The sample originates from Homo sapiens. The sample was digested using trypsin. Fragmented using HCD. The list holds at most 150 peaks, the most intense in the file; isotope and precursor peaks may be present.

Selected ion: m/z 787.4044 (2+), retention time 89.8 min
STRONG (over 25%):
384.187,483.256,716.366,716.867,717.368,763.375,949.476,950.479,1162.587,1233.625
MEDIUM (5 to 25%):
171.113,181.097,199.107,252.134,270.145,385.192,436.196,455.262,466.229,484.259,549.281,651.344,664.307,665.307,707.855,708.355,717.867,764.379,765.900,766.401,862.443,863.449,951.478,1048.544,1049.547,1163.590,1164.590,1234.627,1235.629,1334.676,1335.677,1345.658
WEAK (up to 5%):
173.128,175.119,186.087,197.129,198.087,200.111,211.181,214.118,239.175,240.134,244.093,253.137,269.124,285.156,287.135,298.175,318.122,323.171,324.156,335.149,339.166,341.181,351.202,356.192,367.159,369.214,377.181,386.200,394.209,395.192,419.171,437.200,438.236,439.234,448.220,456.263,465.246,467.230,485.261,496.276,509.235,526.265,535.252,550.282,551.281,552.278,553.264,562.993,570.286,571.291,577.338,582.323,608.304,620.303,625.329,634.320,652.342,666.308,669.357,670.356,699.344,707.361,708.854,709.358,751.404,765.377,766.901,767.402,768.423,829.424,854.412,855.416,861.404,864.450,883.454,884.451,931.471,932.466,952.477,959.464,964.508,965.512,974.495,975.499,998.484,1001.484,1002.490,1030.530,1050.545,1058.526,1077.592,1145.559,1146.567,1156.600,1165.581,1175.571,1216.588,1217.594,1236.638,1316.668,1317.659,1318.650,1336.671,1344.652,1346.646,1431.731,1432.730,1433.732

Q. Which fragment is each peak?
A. y1 175.119, y2 335.149, y3 436.196, y4 549.281, y5 664.307, y6 763.375, y7 862.443, y8 949.476, y9 1048.544, y10 1162.587, y11 1233.625, y12 1334.676, y13 1431.731, y13 2+ 716.366, b2 240.134, b3 341.181, b5 526.265, b6 625.329, y2-NH3 318.122, y3-NH3 419.171, y8-H2O 931.471, y9-H2O 1030.530, y10-NH3 1145.559, y11-NH3 1216.588, y12-H2O 1316.668, y13-H2O 2+ 707.361, y13-NH3 2+ 707.855, b3-H2O 323.171, b4-H2O 394.209, b5-NH3 509.235, b6-NH3 608.304, internal PT-CO 171.113, internal PT-H2O 181.097, internal AN 186.087, internal PT 199.107, internal NV 214.118, internal PTA-H2O 252.134, internal TAN-H2O 269.124, internal PTA 270.145, internal ANV 285.156, internal TAN 287.135, internal PTAN 384.187, internal TANV 386.200, internal PTANV 483.256, internal PTANVS 570.286, internal PT isotope 200.111, internal PTA-H2O isotope 253.137, internal PTAN isotope 385.192, y3 isotope 437.200, internal PTANV isotope 484.259, internal PTANV 2nd isotope 485.261, y4 isotope 550.282, y4 2nd isotope 551.281, internal PTANVS isotope 571.291, y5 isotope 665.307, y5 2nd isotope 666.308, y13-NH3 2+ isotope 708.355, y13-NH3 2+ 2nd isotope 708.854, y13-NH3 2+ 3rd isotope 709.358, y13 2+ isotope 716.867, y13 2+ 2nd isotope 717.368, y13 2+ 3rd isotope 717.867, y6 isotope 764.379, y6 2nd isotope 765.377, y7 isotope 863.449, y7 2nd isotope 864.450, y8 isotope 950.479, y8 2nd isotope 951.478, y8 3rd isotope 952.477, y9 isotope 1049.547, y9 2nd isotope 1050.545, y10-NH3 isotope 1146.567, y10 isotope 1163.590, y10 2nd isotope 1164.590, y11-NH3 isotope 1217.594, y11 isotope 1234.627, y11 2nd isotope 1235.629, y11 3rd isotope 1236.638, y12 isotope 1335.677, y12 2nd isotope 1336.671, y13 isotope 1432.730, y13 2nd isotope 1433.732

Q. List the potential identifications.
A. [Carbamyl]-VPTANVSVVDLTC[Carbamidomethyl]R
Confidence: confident

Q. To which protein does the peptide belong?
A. Glyceraldehyde-3-phosphate dehydrogenase (GAPDH, P04406), residues 235 to 248.

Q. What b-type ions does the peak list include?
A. b2, b3, b5 and b6.

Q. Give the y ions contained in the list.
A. y1, y2, y3, y4, y5, y6, y7, y8, y9, y10, y11, y12 and y13.

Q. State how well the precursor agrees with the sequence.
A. Computed m/z 787.4038, giving +0.8 ppm error.